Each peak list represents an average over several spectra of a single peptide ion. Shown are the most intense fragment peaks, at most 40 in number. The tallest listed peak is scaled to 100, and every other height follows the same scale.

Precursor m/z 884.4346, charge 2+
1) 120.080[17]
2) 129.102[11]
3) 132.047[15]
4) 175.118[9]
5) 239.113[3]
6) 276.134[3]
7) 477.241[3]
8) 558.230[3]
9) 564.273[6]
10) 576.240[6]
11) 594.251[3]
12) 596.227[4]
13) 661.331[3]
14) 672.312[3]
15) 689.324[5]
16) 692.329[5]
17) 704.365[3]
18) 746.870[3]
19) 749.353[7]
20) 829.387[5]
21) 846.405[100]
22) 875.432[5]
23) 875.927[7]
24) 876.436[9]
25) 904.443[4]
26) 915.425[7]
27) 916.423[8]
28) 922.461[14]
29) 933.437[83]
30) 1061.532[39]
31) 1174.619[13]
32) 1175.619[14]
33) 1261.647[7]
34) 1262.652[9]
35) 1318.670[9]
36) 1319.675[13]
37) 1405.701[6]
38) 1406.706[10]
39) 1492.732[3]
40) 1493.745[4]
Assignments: 175.118 = y1 +R; 477.241 = y5; 564.273 = y6 +S; 692.329 = y8 +GA; 749.353 = y9 +G; 846.405 = y10 +P; 933.437 = y11 +S; 1061.532 = y12 +K; 1174.619 = y13 +L; 1261.647 = y14 +S; 1318.670 = y15 +G; 276.134 = b3 +AGF; 594.251 = b7; 922.461 = b10 +LKS; 915.425 = y11-H2O; 576.240 = b7-H2O; 689.324 = b8-H2O; 904.443 = b10-H2O; 875.432 = parent-H2O^2; 875.927 = parent-NH3^2; 120.080 = immonium F; 876.436 = parent-NH3^2 13C; 916.423 = y11-H2O 13C; 1175.619 = y13 13C; 1262.652 = y14 13C; 1319.675 = y15 13C
Likeliest peptide: AGFSSGSLKSPGGASGGSTR
How sure: almost certain, 99%
Modified residues: none; Calculated mass: 1766.8547 Da; Share of listed intensity explained: 84%; Bonds covered: 12 of 19; Source protein: Keratin, type I cuticular Ha5 (KRT35, Q92764); Position in protein: 8-27; Protein's organism: Homo sapiens

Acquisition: Source species: Homo sapiens. Fragmentation was done with HCD.